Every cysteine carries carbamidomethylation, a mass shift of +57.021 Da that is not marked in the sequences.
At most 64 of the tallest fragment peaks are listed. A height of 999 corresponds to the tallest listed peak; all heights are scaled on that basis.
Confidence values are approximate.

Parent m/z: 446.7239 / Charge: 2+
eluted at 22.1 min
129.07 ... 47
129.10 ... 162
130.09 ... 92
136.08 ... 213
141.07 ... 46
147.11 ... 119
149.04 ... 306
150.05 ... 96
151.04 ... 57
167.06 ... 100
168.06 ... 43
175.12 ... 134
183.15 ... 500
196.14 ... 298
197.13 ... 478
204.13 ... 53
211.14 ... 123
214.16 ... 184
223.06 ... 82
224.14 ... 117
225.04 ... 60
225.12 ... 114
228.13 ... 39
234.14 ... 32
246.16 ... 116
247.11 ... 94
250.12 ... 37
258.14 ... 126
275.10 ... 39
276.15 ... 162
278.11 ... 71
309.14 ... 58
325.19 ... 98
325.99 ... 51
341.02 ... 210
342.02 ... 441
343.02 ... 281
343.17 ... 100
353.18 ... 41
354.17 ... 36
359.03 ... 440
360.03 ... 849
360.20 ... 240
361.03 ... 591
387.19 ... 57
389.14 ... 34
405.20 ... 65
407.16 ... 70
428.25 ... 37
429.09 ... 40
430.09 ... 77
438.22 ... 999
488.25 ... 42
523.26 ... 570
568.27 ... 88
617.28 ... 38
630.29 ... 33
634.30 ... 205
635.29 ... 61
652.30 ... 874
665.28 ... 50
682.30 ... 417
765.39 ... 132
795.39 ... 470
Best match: PLNYEEK, good, 90%
Formula: C40H61N9O14
Calculated mass: 891.4338 Da
Matched intensity: 24%
Cleavages seen: 6 of 6
Observed mass: 891.433 Da
Order taken from the database: none
Peaks accounted for:
| m/z | ion |
|---|---|
| 147.11 | y1 |
| 276.15 | y2 |
| 405.20 | y3 |
| 568.27 | y4 |
| 682.30 | y5 |
| 795.39 | y6 |
| 211.14 | b2 |
| 325.19 | b3 |
| 488.25 | b4 |
| 129.10 | y1-H2O |
| 130.09 | y1-NH3 |
| 258.14 | y2-H2O |
| 387.19 | y3-H2O |
| 665.28 | y5-NH3 |
| 183.15 | a2 |
| 389.14 | int. NYE-H2O |
| 407.16 | int. NYE |
| 136.08 | immonium Y |
Probably co-isolated: QLEYNAR/2 at m/z 447.23, with y1 175.12, y2 246.16, y3 360.20, y4 523.26, y5 652.30, y6 765.39

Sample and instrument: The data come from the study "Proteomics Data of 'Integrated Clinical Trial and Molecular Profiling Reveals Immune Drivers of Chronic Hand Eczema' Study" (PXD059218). The sample was obtained from Homo sapiens. Recorded for this sample: material: skin. Protease: trypsin. Instrument and fragmentation method: Orbitrap Exploris 480, HCD.